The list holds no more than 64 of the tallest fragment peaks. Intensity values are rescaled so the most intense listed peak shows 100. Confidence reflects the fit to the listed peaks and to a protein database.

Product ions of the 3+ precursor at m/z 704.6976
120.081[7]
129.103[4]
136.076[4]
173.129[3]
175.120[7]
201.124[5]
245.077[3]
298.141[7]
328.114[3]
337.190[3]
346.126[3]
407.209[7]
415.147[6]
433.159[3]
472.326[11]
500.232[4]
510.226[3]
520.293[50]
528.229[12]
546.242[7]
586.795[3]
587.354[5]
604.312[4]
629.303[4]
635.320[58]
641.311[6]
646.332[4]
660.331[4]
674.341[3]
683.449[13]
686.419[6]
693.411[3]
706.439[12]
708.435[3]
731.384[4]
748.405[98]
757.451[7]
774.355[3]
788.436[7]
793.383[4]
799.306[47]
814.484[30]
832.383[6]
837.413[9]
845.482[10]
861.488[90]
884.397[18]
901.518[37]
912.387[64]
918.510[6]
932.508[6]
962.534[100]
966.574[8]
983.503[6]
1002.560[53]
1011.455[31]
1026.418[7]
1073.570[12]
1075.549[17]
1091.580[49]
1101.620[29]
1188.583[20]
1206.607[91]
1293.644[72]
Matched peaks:
175.120: y1
472.326: y4
587.354: y5
686.419: y6
757.451: y7
814.484: y8
901.518: y9
1002.560: y10
1101.620: y11
799.306: b7
912.387: b8
1011.455: b9
884.397: a8
Top hit: HIC(+57.02)DSEGLVVTSGAVDALLR
Certainty: almost certain
Not ruled out: none close
Modifications: carbamidomethylation on C3
Monoisotopic mass: 2111.0681 Da
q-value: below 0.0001
Protein: Putative replication factor C subunit 2 (BN1205_060100, B9PVV7)
Position in protein: 209-228

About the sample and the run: Species listed for the study: Homo sapiens and Toxoplasma gondii RH. Sample conditions: strain: RH AP2XII-1 mAID / AP2XI-2 mAID; material: infected human foreskin fibroblast cells; genotype: AP2XII-1 and AP2XI-2 conditional double knockdown (auxin-inducible degron); treatment: indole-3-acetic acid (AP2 depletion); time: 48 h; medium: DMEM with 10% fetal bovine serum. The proteins underwent trypsin digestion. The mass spectrometer used for acquisition was Q Exactive HF.